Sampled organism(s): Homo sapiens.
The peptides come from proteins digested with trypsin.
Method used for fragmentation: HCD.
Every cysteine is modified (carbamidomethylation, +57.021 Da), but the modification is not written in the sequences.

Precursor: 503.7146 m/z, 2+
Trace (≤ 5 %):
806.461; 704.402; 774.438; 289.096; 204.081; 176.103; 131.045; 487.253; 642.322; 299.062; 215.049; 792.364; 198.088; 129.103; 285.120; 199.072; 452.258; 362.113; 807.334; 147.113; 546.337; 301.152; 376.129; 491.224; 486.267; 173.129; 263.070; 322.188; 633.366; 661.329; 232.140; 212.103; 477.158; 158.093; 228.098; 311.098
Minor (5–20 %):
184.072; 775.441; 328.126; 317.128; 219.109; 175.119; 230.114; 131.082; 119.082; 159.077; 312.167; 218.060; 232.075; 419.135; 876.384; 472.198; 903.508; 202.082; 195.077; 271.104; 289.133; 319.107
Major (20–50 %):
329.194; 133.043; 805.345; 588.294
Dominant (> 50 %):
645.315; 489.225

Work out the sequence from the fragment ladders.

The uncharged mass of the precursor at m/z 503.7146 (2+) is 1005.415 Da.

y fragments, read from the C-terminus, starting with one water and one proton (19.018):
y1 175.119: +156.101 = R
y2 232.140: +57.021 = G
y3 329.194: +97.054 = P
y4 489.225: +160.031 = C(+57.02)
y5 588.294: +99.069 = V
y6 645.315: +57.021 = G
y7 805.345: +160.030 = C(+57.02)
y8 876.384: +71.039 = A
From the last y ion up to MH+: 130.04 = S with the terminal +43.01

The b ions, taken from the N-terminus, build up from a proton (1.007):
b1 131.045: +130.038 = S with the terminal +43.01
b2 202.082: +71.037 = A
b3 362.113: +160.031 = C(+57.02)
b4 419.135: +57.022 = G

The peptide [Carbamyl]-SACGVCPGR is the match, with a theoretical mass of 1005.412 Da.

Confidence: 99%
Fragment matches: 131.045 b1, 133.043 imm(C(cam)), 158.093 y1-NH3, 175.119 y1, 184.072 b2-H2O, 202.082 b2, 204.081 int AC-CO, 218.060 int CG, 232.075 int AC, 232.140 y2, 289.096 int ACG, 312.167 y3-NH3, 317.128 int CGV, 329.194 y3, 362.113 b3, 419.135 b4, 472.198 y4-NH3, 477.158 int CGVC, 489.225 y4, 588.294 y5, 645.315 y6, 805.345 y7, 876.384 y8